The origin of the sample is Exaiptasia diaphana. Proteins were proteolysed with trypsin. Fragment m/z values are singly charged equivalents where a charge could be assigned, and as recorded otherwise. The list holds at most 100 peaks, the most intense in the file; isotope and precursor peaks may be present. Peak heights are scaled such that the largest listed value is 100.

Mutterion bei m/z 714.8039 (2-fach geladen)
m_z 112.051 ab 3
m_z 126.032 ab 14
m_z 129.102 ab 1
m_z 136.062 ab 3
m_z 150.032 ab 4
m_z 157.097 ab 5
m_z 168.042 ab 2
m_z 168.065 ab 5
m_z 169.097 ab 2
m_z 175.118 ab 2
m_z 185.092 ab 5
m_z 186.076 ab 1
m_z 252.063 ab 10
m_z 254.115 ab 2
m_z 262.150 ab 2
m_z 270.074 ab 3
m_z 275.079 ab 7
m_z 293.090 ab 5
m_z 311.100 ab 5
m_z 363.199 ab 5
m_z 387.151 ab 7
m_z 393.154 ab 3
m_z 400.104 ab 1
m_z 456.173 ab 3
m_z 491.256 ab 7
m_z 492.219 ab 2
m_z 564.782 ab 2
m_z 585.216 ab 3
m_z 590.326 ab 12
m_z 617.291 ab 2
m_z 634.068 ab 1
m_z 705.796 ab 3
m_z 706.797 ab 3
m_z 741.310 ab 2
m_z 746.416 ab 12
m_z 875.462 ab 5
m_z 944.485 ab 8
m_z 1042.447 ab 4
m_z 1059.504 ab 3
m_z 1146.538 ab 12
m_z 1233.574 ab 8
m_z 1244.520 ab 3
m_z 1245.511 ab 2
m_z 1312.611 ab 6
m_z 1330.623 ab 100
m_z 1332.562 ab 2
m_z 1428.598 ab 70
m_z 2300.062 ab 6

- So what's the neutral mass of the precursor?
  Take the m/z, subtract 1.00728, multiply what remains by 2, and you get 1427.593 Da.

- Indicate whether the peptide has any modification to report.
  Yes, the peptide has phosphorylation on S5.

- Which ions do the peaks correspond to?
  y1 +R: 175.12
y2 +S: 262.15
y3 +T: 363.20
y4 +Q: 491.26
y5 +V: 590.33
y7 +GV: 746.42
y8 +E: 875.46
y9 +S[+79.9663]: 1042.45
y11 +SD: 1244.52
b2 +PS: 185.09
b4 +SD: 387.15
y9-H3PO4: 944.49
y10-H3PO4: 1059.50
y11-H3PO4: 1146.54
y12-H3PO4: 1233.57
y12-H3PO4^2: 617.29
b3-H2O: 254.12
b5-H3PO4: 456.17
b6-H3PO4: 585.22
b8-H3PO4: 741.31
a2: 157.10
p-H2O^2: 705.80
p: 1428.60

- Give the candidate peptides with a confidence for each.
  PSSDS[+79.9663]EGVVQTSR (prob. 0.99)

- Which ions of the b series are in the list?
  b2 and b4.

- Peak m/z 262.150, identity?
  At m/z 262.150 the ion is y2, which denotes the last 2 residues (SR), charge 1+.